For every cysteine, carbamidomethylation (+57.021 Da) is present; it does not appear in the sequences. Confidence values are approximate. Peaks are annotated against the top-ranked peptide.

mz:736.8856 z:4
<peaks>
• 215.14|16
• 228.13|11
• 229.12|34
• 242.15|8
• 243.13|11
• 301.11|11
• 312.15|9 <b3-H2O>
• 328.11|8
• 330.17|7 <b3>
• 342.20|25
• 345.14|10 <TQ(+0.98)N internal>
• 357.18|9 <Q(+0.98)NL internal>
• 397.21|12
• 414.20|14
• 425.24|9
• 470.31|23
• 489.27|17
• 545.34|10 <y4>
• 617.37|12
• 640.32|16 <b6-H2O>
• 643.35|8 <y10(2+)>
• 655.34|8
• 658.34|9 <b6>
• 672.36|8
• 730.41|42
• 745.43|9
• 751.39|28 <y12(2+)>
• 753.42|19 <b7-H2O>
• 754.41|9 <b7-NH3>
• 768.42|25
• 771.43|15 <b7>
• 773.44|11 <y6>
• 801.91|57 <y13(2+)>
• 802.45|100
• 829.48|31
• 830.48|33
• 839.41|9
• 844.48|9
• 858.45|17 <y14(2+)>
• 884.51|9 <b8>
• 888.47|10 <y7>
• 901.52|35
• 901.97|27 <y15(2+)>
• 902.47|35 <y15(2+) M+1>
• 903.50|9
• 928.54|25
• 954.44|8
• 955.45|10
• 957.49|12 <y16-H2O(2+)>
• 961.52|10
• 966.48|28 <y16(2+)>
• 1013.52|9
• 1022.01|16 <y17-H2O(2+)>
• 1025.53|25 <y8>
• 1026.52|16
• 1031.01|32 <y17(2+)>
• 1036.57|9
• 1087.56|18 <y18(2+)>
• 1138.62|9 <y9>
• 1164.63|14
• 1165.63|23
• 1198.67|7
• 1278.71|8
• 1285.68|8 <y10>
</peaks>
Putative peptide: VTQ(+0.98)NLTLIEESLTSEFIHDIDRELK
Estimated confidence: 0.80
Runners-up: VTQN(+0.98)LTLIEESLTSEFIHDIDRELK, 0.20
The peaks do not settle the modification site.
From protein: Pigment epithelium-derived factor (SERPINF1, P36955); Residues: 282-306; Taxon: Homo sapiens; Measured neutral mass: 2943.513 Da

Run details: The sample was obtained from Homo sapiens. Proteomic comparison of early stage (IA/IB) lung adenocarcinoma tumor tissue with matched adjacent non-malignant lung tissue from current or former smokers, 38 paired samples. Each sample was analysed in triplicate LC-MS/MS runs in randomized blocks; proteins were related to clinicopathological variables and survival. Sample conditions: material: lung tissue; clinical group: adjacent non-malignant lung tissue; method: nanoLC-MS/MS, Q Exactive Plus, data-dependent, label-free. Enzyme: trypsin. Spectra were acquired by HCD fragmentation.